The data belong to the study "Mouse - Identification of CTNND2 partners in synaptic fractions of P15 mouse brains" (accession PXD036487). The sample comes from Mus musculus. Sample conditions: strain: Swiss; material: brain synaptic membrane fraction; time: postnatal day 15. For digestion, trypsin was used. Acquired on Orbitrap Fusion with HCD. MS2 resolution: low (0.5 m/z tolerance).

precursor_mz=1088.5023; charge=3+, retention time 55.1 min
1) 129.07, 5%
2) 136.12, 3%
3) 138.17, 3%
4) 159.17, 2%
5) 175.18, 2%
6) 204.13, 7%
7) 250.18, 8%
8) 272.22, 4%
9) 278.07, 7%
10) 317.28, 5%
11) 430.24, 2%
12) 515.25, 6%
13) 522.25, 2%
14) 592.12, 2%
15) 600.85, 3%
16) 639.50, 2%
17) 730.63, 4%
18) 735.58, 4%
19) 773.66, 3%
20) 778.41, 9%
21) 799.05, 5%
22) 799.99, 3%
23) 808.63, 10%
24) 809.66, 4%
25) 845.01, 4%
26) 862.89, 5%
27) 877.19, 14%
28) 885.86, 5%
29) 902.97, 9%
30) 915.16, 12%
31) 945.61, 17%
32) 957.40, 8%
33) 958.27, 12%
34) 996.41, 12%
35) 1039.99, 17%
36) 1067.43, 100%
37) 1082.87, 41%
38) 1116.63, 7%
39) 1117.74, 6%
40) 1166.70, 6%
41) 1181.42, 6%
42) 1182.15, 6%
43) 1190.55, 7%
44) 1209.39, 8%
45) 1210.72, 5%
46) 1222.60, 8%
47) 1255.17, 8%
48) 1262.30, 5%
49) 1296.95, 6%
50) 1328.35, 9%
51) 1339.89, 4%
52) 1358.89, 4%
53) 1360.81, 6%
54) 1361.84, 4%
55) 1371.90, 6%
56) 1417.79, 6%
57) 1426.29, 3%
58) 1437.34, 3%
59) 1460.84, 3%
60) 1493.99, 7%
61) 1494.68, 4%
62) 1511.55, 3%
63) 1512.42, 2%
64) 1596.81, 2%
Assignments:
- precursor-18(3+), 1082.87
- b26(3+), 1039.99
- y16(2+) or b23(3+), 945.61
- y15(2+), 877.19
- y25(3+) or b25-18(3+), 996.41
- y23(3+), 915.16
- y24(3+), 958.27
- y14(2+), 808.63
- b14(2+), 902.97
- y22(2+), 1328.35
- a2, 250.18
- y19(2+), 1116.63
- b2, 278.07
- b23(2+), 1417.79
- y23(2+), 1371.90
- y20(2+), 1181.42
- y1-18, 129.07
- y3, 317.28
- y13(2+), 730.63
- Imm-Y, 136.12
- b12, 1511.55
- y3(2+), 159.17
- y4, 430.24
- b12+i, 1512.42
- b5-17, 592.12
- b4, 522.25
Putative peptide: NYDESFFEDQVHHRPPASEYTM[+15.9949]HLGLK [90%]
Modified residues: oxidation on M22 | Theoretical neutral mass: 3262.4778 Da | Precursor error: +2.2 ppm | Explained intensity: 44% | Cleavages seen: 12 of 26 | Precursor neutral mass: 3262.485 Da | Residues the ladder does not order: N1-Y2, D9-H12, P15-H23, G25-L26